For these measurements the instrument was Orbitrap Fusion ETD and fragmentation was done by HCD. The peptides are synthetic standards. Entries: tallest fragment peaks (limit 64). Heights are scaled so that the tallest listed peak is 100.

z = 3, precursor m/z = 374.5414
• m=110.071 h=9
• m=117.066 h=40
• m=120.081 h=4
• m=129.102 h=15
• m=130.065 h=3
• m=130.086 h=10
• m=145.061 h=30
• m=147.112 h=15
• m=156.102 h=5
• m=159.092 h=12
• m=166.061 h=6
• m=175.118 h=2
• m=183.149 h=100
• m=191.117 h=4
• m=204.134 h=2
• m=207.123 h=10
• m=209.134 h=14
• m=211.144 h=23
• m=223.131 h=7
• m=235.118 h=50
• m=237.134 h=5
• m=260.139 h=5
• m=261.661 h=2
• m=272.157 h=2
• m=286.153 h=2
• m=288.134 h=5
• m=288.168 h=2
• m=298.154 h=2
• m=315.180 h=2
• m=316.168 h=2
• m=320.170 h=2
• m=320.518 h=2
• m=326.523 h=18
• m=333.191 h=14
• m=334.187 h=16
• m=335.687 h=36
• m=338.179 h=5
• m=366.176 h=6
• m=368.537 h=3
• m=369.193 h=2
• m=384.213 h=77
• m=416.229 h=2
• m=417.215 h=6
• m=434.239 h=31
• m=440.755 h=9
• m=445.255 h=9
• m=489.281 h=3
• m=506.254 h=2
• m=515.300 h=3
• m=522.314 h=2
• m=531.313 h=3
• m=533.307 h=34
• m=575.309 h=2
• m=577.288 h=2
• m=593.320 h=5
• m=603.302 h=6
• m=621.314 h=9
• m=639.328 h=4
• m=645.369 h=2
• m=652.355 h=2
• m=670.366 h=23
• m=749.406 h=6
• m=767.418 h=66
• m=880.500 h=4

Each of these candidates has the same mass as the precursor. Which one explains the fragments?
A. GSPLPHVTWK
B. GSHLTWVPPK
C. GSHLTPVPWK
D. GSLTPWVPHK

A, that is, GSPLPHVTWK. Looking at matched b and y ions, we get 12 for A, 3 for B, 5 for C and 4 for D.

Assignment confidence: secure, 99%
Annotation:
183.149 → PL-CO internal
384.213 → y6²⁺
767.418 → y6
235.118 → PH internal
117.066 → a2
335.687 → y5²⁺
533.307 → y4
434.239 → y3
145.061 → b2
670.366 → y5
211.144 → PL internal
326.523 → y8³⁺
334.187 → PHV internal
147.112 → y1
129.102 → y1-H2O
333.191 → y2
159.092 → immonium W
207.123 → PH-CO internal
130.086 → y1-NH3
110.071 → immonium H
445.255 → PLPH internal
440.755 → y7²⁺
621.314 → PHVTW internal
417.215 → y3-NH3
749.406 → y6-H2O
288.134 → TW internal
237.134 → HV internal
260.139 → TW-CO internal
338.179 → HVT internal
880.500 → y7
368.537 → prec-H2O³⁺
515.300 → y4-H2O
489.281 → y8²⁺
645.369 → PLPHVT internal
316.168 → y2-NH3
315.180 → y2-H2O
320.170 → HVT-H2O internal
286.153 → b6-H2O²⁺
652.355 → y5-H2O
416.229 → y3-H2O